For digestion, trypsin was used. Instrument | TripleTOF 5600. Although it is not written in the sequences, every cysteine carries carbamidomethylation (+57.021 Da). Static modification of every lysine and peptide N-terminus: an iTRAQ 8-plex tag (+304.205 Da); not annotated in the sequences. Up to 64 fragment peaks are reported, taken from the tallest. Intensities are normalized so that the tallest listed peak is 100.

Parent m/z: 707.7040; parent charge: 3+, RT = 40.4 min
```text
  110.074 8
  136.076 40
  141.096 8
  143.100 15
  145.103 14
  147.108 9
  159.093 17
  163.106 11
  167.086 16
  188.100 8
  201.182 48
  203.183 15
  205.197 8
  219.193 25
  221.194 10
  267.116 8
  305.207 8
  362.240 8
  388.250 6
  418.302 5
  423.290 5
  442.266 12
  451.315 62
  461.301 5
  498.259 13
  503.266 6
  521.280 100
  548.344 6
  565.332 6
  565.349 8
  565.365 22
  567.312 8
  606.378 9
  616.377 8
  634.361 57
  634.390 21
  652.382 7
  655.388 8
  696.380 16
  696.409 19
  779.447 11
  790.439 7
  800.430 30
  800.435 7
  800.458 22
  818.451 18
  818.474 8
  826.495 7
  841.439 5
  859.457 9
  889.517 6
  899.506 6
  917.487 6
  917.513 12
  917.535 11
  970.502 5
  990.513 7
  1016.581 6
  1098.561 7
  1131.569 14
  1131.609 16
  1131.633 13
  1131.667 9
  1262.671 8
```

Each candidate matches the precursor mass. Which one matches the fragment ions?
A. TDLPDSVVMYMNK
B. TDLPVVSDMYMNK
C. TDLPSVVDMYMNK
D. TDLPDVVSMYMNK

Result: C, TDLPSVVDMYMNK.

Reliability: secure, 99%
Annotation:
b(2): 521.280
y(1): 451.315
b(3): 634.361
imm Y: 136.076
y(2): 565.365
y(3): 696.409
b(5): 818.451
b(8): 1131.609
b(6): 917.535
y(4): 859.457
a(3): 606.378
b(9): 1262.671
y(5): 990.513
b(5)-H2O: 800.435
y(2)-NH3: 548.344
b(2)-H2O: 503.266
b(6)-H2O: 899.506
b(7): 1016.581